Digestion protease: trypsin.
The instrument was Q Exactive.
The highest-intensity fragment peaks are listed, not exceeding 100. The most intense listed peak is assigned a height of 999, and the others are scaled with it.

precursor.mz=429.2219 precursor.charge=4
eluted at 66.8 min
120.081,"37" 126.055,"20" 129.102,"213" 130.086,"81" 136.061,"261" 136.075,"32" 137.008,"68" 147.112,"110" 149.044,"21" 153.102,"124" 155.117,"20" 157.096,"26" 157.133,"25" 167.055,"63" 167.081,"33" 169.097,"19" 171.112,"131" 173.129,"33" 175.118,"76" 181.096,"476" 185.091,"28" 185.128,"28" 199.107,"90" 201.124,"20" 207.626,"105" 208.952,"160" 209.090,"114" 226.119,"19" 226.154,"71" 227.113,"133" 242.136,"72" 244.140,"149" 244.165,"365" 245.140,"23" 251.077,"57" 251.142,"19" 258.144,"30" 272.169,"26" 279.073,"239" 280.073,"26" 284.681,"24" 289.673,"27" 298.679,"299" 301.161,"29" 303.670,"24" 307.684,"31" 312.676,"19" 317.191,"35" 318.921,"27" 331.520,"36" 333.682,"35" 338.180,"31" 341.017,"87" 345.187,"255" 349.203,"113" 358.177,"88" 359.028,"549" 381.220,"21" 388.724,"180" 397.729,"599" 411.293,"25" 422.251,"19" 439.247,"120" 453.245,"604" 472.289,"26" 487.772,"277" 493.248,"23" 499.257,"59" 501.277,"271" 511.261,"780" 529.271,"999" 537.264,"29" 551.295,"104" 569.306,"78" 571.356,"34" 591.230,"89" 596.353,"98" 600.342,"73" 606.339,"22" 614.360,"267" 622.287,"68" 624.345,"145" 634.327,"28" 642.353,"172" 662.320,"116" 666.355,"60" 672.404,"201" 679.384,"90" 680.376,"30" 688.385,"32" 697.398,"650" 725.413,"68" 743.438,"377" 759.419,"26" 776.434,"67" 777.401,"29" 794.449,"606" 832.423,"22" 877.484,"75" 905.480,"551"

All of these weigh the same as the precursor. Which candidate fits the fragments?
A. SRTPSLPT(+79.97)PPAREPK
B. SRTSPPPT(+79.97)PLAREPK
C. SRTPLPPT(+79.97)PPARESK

Option A. How many b and y ions match? 12 for A, 6 for B and 3 for C.

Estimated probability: 0.99
Ion assignments: 129.102: y1-H2O+, 130.086: y1-NH3+, 147.112: y1+, 157.096: internal-PS-CO, 167.081: internal-PS-H2O, 169.097: internal-PA, 171.112: internal-TP-CO, 173.129: internal-SL-CO, 181.096: internal-TP-H2O, 185.091: internal-PS, 199.107: internal-TP, 201.124: internal-SL, 226.154: y2-H2O+, 227.113: b2-NH3+, 244.140: b2+, 244.165: y2+, 251.077: internal-PT(+79.97)-CO, 279.073: internal-PT(+79.97), 312.676: b6-H2O++, 317.191: a3+, 345.187: b3+, 349.203: y6++, 358.177: y9+++, 388.724: y7-H2O++, 397.729: y7++, 422.251: internal-PPAR, 439.247: y8-H3PO4++, 487.772: y9-H3PO4++, 501.277: a5+, 511.261: b5-H2O+, 529.271: b5+, 551.295: internal-PPARE, 600.342: y5+, 614.360: a6+, 624.345: b6-H2O+, 642.353: b6+, 679.384: y6-H2O+, 680.376: y6-NH3+, 697.398: y6+, 776.434: y7-H2O+, 794.449: y7+, 877.484: y8-H3PO4+